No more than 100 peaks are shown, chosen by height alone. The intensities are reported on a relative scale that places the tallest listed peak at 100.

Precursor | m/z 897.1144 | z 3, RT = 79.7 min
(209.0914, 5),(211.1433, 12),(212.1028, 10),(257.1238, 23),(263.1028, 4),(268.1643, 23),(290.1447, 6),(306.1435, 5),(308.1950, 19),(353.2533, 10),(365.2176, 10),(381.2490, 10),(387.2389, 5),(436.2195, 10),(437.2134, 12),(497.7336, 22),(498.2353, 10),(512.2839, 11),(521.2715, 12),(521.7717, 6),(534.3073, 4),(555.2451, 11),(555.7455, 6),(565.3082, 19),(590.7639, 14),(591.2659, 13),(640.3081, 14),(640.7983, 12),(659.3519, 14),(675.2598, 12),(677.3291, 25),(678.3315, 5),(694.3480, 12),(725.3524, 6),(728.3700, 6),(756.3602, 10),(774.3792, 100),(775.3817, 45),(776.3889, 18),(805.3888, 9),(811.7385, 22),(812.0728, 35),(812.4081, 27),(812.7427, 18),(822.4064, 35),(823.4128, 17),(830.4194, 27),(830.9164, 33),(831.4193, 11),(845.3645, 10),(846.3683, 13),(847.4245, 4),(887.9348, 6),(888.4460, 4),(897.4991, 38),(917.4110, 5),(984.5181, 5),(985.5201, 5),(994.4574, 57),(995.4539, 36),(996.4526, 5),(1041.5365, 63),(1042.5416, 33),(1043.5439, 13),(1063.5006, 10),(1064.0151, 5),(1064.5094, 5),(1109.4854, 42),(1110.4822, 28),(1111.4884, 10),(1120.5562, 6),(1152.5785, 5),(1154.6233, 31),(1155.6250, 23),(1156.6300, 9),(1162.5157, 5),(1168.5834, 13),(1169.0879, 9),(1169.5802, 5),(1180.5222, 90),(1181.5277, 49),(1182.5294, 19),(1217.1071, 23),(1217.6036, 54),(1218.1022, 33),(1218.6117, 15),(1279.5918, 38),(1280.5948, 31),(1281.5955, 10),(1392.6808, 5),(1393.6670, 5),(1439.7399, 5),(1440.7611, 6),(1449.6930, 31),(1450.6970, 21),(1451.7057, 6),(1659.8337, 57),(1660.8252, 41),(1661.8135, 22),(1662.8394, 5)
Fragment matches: y2 +DR 290.1447 | y3 +F 437.2134 | y4 +K 565.3082 | y5 +E 694.3480 | y6 +Q 822.4064 | y8 +GD 994.4574 | y8²⁺ 497.7336 | y9 +D 1109.4854 | y9²⁺ 555.2451 | y10 +A 1180.5222 | y10²⁺ 590.7639 | y11 +V 1279.5918 | y12 +L 1392.6808 | y13 +G 1449.6930 | y13²⁺ 725.3524 | y15 +PL 1659.8337 | y15²⁺ 830.4194 | y16²⁺ +D 887.9348 | y19²⁺ +GFF 1063.5006 | y21²⁺ +PL 1168.5834 | y22²⁺ +P 1217.1071 | y22³⁺ 811.7385 | b3 +GAQ 257.1238 | y5-NH3 677.3291 | y6-NH3 805.3888 | y10-H2O 1162.5157 | int(PL) 211.1433 | int(FD) 263.1028 | int(PLG) 268.1643 | int(PPL) 308.1950 | int(PPLG) 365.2176 | int(PLGL) 381.2490 | int(PPLGF) 512.2839 | int(PPLGFF) 659.3519 | y8²⁺ M+1 498.2353 | y9²⁺ M+1 555.7455 | y10²⁺ M+1 591.2659 | y5-NH3 M+1 678.3315 | y22³⁺ M+1 812.0728 | y22³⁺ M+2 812.4081 | y22³⁺ M+3 812.7427 | y6 M+1 823.4128 | y15²⁺ M+1 830.9164 | y15²⁺ M+2 831.4193 | y8 M+1 995.4539 | y8 M+2 996.4526 | y9 M+1 1110.4822 | y9 M+2 1111.4884 | y21²⁺ M+1 1169.0879 | y21²⁺ M+2 1169.5802 | y10 M+1 1181.5277 | y10 M+2 1182.5294 | y22²⁺ M+1 1217.6036 | y22²⁺ M+2 1218.1022 | y22²⁺ M+3 1218.6117 | y11 M+1 1280.5948 | y11 M+2 1281.5955 | y13 M+1 1450.6970 | y13 M+2 1451.7057 | y15 M+1 1660.8252
Suggested sequence: GAQPPLGFFDPLGLVADGDQEKFDR
Posterior probability: 99%
Modifications: none | Error: +1.1 ppm | Neutral mass: 2688.321 Da | Peptide ends: one end was not made by the enzyme | Stretches of unproven order: G1-Q3, P5-L6, G7-F9, P11-L12, G18-D19, D24-R25

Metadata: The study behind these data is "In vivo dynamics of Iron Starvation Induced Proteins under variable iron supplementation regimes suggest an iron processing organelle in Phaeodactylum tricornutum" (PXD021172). Derived from Phaeodactylum tricornutum. The proteins had been digested by trypsin. Spectra were acquired on Q Exactive Plus.